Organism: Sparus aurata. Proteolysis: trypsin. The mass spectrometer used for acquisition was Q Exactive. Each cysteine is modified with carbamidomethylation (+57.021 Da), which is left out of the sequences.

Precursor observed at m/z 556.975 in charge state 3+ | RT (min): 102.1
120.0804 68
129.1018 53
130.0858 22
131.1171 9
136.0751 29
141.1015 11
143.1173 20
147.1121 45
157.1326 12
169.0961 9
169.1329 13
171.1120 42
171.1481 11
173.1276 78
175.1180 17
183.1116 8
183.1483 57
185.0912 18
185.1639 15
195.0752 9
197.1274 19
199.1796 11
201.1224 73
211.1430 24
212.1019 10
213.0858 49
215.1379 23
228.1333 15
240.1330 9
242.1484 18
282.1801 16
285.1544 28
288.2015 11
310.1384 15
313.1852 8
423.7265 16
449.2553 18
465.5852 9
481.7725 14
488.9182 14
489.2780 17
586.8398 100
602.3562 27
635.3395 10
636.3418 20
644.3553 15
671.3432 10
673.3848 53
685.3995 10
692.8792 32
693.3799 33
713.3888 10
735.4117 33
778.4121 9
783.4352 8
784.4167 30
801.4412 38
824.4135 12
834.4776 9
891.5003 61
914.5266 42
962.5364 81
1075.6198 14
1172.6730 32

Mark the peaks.
147.1121 = y1+, 489.2780 = y4+, 636.3418 = y5+, 735.4117 = y6+, 834.4776 = y7+, 891.5003 = y8+, 962.5364 = y9+, 481.7725 = y9++, 1075.6198 = y10+, 1172.6730 = y11+, 586.8398 = y11++, 644.3553 = y12++, 692.8792 = y13++, 171.1120 = b2+, 285.1544 = b3+, 778.4121 = b8+, 129.1018 = y1-H2O+, 130.0858 = y1-NH3+, 143.1173 = a2+, 183.1483 = internal PI-CO, 185.0912 = internal PD-CO, 211.1430 = internal PI, 212.1019 = internal NP, 213.0858 = internal PD, 228.1333 = internal AGV, 242.1484 = internal IAG, 282.1801 = internal PIA, 310.1384 = internal PDP, 120.0804 = imm. F, 693.3799 = y13++ M+1

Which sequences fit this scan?
LGNPDPIAGVVFRGEK
Match confidence: very high, 99%

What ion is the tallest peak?
Ion y11++ is the peak at m/z 586.8398: the last 11 residues (PIAGVVFRGEK), charge 2+.

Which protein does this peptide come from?
Myoferlin (MYOF, A0A671Y8U1), residues 17 to 32.

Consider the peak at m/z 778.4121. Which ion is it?
At m/z 778.4121: b8+, corresponding to the first 8 residues (LGNPDPIA), charge 1+.

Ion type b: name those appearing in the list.
b2, b3 and b8.